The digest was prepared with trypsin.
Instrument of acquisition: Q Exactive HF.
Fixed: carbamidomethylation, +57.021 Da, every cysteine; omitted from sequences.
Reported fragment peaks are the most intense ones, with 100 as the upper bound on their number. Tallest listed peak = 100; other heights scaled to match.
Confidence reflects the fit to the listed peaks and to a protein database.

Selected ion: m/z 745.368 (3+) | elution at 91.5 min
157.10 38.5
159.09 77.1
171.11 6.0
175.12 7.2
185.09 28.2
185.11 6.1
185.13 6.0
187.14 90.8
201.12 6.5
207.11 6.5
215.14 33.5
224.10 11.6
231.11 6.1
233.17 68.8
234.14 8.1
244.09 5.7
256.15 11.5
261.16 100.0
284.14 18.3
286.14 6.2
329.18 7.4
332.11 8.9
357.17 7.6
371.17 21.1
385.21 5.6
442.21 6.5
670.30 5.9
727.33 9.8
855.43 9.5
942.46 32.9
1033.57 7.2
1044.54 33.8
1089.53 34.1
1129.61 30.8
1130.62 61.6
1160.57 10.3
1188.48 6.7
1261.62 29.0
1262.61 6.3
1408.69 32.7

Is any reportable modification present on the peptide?
No modifications to list.

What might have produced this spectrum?
SPWAGDLVFTAFSGSHQDAIK
Estimated probability: 99%
Other possibilities: none found

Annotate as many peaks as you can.
157.10 a2, 159.09 immonium W, 185.09 b2, 244.09 int. AGD, 286.14 int. GDL, 371.17 b3, 385.21 int. GDLV, 442.21 b4, 727.33 b7, 855.43 y8, 942.46 y9, 1089.53 y10, 1160.57 y11, 1261.62 y12, 1408.69 y13